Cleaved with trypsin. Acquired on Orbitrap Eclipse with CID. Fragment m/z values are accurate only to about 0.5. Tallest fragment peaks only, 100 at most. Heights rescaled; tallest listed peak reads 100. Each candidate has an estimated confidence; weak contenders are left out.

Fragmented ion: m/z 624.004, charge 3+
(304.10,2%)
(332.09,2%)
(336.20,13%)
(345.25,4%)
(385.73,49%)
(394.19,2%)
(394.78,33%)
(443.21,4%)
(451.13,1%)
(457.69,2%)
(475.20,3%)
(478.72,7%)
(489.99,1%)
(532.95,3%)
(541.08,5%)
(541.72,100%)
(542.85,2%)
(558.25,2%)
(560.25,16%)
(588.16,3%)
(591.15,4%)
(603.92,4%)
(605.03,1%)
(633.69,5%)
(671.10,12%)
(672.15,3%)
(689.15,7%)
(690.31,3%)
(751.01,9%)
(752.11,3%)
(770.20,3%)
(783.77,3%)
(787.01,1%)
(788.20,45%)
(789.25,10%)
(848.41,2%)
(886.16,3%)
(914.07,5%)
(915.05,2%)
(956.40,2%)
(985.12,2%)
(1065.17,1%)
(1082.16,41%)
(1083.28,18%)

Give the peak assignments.
489.99  y4
603.92  y5 +N
751.01  y6 +F
914.07  y7 +Y
985.12  y8 +A
1082.16  y9 +P
541.72  y9(2+)
591.15  y10(2+) +V
588.16  b3 +(tmtpro)-AVI
689.15  b4 +T
788.20  b5 +V
394.78  b5(2+)
956.40  b7 +PA
478.72  b7(2+)
560.25  b8(2+) +Y
633.69  b9(2+) +F
783.77  b12(2+) +NDA
848.41  b13(2+) +E
671.10  b4-H2O
770.20  b5-H2O
605.03  y5 13C
672.15  b4-H2O 13C
690.31  b4 13C
752.11  y6 13C
789.25  b5 13C
915.05  y7 13C
1083.28  y9 13C

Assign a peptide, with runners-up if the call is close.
{"(tmtpro)-AVITVPAYFNDAER": "confident"}

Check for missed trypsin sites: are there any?
Zero missed sites.